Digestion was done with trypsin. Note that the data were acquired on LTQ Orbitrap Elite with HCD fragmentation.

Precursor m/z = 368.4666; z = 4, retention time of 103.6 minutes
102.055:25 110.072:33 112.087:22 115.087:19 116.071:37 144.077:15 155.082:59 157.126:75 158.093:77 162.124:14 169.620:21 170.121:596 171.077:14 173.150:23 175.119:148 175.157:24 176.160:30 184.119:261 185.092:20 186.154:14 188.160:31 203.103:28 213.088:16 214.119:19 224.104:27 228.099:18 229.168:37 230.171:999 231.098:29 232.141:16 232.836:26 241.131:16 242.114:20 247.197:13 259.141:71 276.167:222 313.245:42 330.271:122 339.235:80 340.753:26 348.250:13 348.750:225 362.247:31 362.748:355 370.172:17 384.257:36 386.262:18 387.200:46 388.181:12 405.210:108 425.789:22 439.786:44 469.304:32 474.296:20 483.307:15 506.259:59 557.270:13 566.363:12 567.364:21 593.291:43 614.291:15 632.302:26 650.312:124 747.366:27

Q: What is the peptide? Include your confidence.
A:
* [TMT6plex]-HK[TMT6plex]PGSTETR (prob. 99%)

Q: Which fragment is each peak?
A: 230.17 -> tag ion, 362.75 -> b2 2+, 184.12 -> b1 2+, 276.17 -> y2, 175.12 -> y1, 650.31 -> y6, 405.21 -> y3, 339.24 -> a1, 158.09 -> y1-NH3, 259.14 -> y2-NH3, 506.26 -> y4, 387.20 -> y3-H2O, 439.79 -> b4 2+, 593.29 -> y5, 110.07 -> H immonium, 747.37 -> y7, 224.10 -> int PGS-H2O, 632.30 -> y6-H2O, 102.06 -> E immonium, 112.09 -> R-NH3 immonium, 474.30 -> b5-H2O 2+, 242.11 -> int PGS, 388.18 -> y3-NH3